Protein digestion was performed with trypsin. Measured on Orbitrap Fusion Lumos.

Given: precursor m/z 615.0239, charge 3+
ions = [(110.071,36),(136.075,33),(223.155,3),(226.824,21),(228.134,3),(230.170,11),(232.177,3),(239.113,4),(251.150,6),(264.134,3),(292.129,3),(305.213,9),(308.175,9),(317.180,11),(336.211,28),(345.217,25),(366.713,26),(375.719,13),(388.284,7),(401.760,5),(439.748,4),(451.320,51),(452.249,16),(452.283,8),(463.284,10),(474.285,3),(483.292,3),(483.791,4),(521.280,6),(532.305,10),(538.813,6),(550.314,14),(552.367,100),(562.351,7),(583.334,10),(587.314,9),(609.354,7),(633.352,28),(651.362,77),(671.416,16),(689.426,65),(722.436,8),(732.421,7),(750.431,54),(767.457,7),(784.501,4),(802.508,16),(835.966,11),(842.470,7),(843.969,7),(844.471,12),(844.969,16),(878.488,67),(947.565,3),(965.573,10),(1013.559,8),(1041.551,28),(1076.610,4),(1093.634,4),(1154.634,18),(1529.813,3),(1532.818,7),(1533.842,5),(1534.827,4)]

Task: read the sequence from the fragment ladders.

The precursor at m/z 615.0239 with charge 3+ has a neutral mass of 1842.050 Da.

y series, read from the C-terminus, beginning at water plus a proton (19.018):
y1 451.320: +432.302 = K(+304.21)
y2 552.367: +101.047 = T
y3 689.426: +137.059 = H
y4 802.508: +113.082 = L/I
y5 965.573: +163.065 = Y
y6 1093.634: +128.061 = Q
From the last y ion to the whole peptide (MH+): 749.42 = an unassigned stretch

b series, N-terminal end first, starting from the mass of a proton (1.007):
b2 463.284: +462.277 = a gap that could be A + S, or G + T, after taking off the terminal +304.21
b3 550.314: +87.030 = S
b4 651.362: +101.048 = T
b5 750.431: +99.069 = V
b6 878.488: +128.057 = Q
b7 1041.551: +163.063 = Y
b8 1154.634: +113.083 = L/I
End of the b ladder to MH+ - H2O: 670.41 = an unassigned stretch

Together the steps give (462.277 Da)STVQYLHTK[TMTpro], with each open stretch written as its mass. L = Leu or Ile.

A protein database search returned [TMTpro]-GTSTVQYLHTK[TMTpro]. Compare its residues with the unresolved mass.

Gap 462.277 -> [TMTpro]-GT (462.276)
The peptide's calculated mass is 1842.050 Da.

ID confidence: very strong, 99%
Fragment matches:
ion	m/z
immonium H	110.071
immonium Y	136.075
internal-LH-28	223.155
internal-VQ	228.134
internal-HT	239.113
internal-LH	251.150
internal-QY-28	264.134
internal-QY	292.129
intact tag	305.213
y3-18^2+	336.211
y3^2+	345.217
y4^2+	401.760
y1	451.320
b2	463.284
y5-18^2+	474.285
y5^2+	483.292
b3-18	532.305
b3	550.314
y2	552.367
parent-17^3+	609.354
b4-18	633.352
b4	651.362
y3-18	671.416
y3	689.426
a5	722.436
b5-18	732.421
b5	750.431
y4-18	784.501
y4	802.508
b6	878.488
y5-18	947.565
y5	965.573
a7	1013.559
b7	1041.551
y6-17	1076.610
y6	1093.634
b8	1154.634